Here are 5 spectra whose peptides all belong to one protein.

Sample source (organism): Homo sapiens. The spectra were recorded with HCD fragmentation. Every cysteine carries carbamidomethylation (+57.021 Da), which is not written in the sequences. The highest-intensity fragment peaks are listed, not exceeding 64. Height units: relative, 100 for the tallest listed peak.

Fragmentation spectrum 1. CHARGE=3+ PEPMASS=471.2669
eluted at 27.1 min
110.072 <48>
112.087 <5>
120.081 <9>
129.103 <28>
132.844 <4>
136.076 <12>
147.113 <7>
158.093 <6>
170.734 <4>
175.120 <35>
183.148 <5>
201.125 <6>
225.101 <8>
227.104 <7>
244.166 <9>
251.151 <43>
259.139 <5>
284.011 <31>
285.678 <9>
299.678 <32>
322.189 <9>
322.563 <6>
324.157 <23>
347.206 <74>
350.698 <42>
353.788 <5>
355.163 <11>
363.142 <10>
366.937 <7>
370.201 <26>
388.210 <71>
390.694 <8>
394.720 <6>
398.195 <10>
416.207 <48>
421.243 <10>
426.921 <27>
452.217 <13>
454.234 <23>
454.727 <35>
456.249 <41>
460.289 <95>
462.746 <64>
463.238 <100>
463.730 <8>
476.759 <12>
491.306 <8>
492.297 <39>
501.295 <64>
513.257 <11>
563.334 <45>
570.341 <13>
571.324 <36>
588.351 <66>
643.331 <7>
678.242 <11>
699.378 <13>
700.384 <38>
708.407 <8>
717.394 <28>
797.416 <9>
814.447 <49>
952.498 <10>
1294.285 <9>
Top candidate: LHHLPPEQLATR (confidence 99%)
Assignments: 460.29 y4 | 347.21 y3 | 388.21 b3 | 588.35 y5 | 501.30 b4 | 814.45 y7 | 110.07 immonium H | 251.15 b2 | 456.25 y8²⁺ | 571.32 y5-NH3 | 175.12 y1 | 299.68 b5²⁺ | 717.39 y6 | 370.20 b3-H2O | 324.16 internal PPE | 699.38 y6-H2O | 452.22 internal PPEQ | 570.34 y5-H2O | 476.76 b8²⁺ | 355.16 internal PEQ | 952.50 b8 | 797.42 y7-NH3 | 227.10 internal PE | 158.09 y1-NH3 | 259.14 y2-NH3 | 112.09 immonium R-NH3

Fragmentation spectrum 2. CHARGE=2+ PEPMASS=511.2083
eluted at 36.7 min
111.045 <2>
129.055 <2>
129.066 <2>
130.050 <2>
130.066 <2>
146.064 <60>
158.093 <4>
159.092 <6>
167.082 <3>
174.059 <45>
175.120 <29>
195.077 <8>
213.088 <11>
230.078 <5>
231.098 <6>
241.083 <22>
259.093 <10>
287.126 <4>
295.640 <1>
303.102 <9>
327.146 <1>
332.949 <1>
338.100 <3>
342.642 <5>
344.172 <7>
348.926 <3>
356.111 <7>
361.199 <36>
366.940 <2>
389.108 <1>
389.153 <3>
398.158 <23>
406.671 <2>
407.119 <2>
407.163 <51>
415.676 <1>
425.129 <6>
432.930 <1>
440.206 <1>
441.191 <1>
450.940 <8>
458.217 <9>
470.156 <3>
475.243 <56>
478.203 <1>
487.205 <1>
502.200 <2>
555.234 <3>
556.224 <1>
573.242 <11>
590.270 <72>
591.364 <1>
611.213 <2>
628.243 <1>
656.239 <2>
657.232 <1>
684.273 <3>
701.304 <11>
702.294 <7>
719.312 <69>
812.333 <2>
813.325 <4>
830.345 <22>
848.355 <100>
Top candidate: [Acetyl]-MEEDNWR (confidence 99%)
Assignments: 848.36 y6 | 590.27 y4 | 719.31 y5 | 146.06 a1 | 475.24 y3 | 174.06 b1 | 361.20 y2 | 175.12 y1 | 830.35 y6-H2O | 241.08 internal EE-H2O | 573.24 y4-NH3 | 701.30 y5-H2O | 259.09 internal EE | 303.10 b2 | 458.22 y3-NH3 | 344.17 y2-NH3 | 159.09 immonium W | 231.10 internal EE-CO | 230.08 internal DN | 287.13 y4-NH3²⁺ | 158.09 y1-NH3 | 502.20 precursor-H2O²⁺ | 295.64 y4²⁺ | 415.68 y6-H2O²⁺

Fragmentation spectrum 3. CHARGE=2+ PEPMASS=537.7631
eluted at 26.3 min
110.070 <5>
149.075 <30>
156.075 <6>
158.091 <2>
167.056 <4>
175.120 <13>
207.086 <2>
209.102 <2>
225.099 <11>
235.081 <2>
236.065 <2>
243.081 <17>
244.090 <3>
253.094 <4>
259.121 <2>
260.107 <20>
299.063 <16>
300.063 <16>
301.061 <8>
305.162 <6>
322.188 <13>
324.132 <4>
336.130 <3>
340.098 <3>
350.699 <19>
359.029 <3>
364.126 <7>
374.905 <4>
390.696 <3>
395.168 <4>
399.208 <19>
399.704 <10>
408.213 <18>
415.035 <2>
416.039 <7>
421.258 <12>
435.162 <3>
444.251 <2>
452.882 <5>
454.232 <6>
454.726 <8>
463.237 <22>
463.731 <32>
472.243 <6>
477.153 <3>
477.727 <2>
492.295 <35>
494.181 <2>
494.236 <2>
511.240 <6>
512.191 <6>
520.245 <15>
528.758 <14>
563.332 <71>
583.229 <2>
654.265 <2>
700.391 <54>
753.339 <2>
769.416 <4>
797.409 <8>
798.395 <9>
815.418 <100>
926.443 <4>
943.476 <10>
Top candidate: MQN[Deamidated]HAAVFR (confidence 99%)
Assignments: 815.42 y7 | 563.33 y5 | 700.39 y6 | 492.30 y4 | 463.73 y8-NH3²⁺ | 260.11 b2 | 350.70 y6²⁺ | 408.21 y7²⁺ | 243.08 b2-NH3 | 528.76 precursor-H2O²⁺ | 175.12 y1 | 322.19 y2 | 421.26 y3 | 225.10 internal N[Deamidated]H-CO | 943.48 y8 | 798.40 y7-NH3 | 305.16 y2-NH3 | 512.19 b4 | 472.24 y8²⁺ | 110.07 immonium H | 253.09 internal N[Deamidated]H | 324.13 internal N[Deamidated]HA | 395.17 internal N[Deamidated]HAA | 926.44 y8-NH3 | 494.18 b4-H2O | 158.09 y1-NH3 | 583.23 b5 | 654.27 b6 | 753.34 b7

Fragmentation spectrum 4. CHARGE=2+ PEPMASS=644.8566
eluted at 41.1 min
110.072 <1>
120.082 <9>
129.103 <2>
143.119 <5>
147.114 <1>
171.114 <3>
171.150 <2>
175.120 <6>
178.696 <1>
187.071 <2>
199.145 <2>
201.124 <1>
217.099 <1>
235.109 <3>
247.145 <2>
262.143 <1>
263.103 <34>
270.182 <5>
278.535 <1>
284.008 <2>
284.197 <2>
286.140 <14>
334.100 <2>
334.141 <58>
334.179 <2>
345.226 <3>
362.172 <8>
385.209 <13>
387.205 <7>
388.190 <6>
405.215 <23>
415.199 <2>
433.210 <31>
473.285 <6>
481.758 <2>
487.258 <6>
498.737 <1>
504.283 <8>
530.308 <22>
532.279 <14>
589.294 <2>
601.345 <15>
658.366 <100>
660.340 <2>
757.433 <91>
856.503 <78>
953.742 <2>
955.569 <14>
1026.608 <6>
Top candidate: FDAVVVGAGGAGLR (confidence 99%)
Assignments: 658.37 y8 | 757.43 y9 | 856.50 y10 | 334.14 b3 | 263.10 b2 | 433.21 b4 | 405.22 a4 | 530.31 y6 | 601.35 y7 | 532.28 b5 | 286.14 internal DAV | 955.57 y11 | 385.21 internal DAVV | 120.08 immonium F | 504.28 a5 | 175.12 y1 | 1026.61 y12 | 473.29 y5 | 270.18 internal AVV | 143.12 internal AV-CO | 345.23 y3 | 171.11 internal AV | 235.11 a2 | 171.15 internal VV-CO | 199.15 internal VV | 415.20 b4-H2O | 187.07 internal DA

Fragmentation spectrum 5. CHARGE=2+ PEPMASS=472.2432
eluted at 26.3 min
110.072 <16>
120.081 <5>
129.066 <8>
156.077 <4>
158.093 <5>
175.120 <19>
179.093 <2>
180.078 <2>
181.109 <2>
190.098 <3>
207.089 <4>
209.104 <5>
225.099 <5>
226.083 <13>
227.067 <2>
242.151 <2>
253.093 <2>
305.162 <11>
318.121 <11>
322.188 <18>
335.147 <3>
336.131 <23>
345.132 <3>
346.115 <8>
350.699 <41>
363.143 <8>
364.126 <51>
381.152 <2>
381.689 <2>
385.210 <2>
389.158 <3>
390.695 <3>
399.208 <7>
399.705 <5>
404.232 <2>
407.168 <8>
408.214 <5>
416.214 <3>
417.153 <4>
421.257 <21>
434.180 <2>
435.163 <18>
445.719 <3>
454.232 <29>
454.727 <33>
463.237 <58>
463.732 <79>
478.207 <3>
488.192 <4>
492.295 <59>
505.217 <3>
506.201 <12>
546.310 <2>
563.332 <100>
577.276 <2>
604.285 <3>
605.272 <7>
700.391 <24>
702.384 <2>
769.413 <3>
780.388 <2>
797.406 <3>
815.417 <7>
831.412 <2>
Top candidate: QN[Deamidated]HAAVFR (confidence 99%)
Assignments: 563.33 y5 | 463.73 precursor-NH3²⁺ | 492.30 y4 | 463.24 precursor-H2O²⁺ | 364.13 b3-NH3 | 350.70 y6²⁺ | 700.39 y6 | 421.26 y3 | 175.12 y1 | 435.16 b4-NH3 | 322.19 y2 | 110.07 immonium H | 226.08 b2-H2O | 506.20 b5-NH3 | 305.16 y2-NH3 | 363.14 b3-H2O | 815.42 y7 | 605.27 b6-NH3 | 408.21 y7²⁺ | 158.09 y1-NH3 | 120.08 immonium F | 225.10 internal N[Deamidated]H-CO | 209.10 internal HA | 604.29 b6-H2O | 505.22 b5-H2O | 434.18 b4-H2O | 227.07 b2-NH3 | 381.15 b3 | 253.09 internal N[Deamidated]H | 242.15 internal AAV | 404.23 y3-NH3 | 546.31 y5-NH3 | 181.11 internal HA-CO

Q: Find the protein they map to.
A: Succinate dehydrogenase [ubiquinone] flavoprotein subunit, mitochondrial (SDHA, P31040).

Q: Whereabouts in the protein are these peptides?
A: FDAVVVGAGGAGLR (62-75), MEEDNWR (114-120), LHHLPPEQLATR (368-379), MQNHAAVFR (519-527), QNHAAVFR (520-527).

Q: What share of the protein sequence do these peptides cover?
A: 42/664 residues (6%).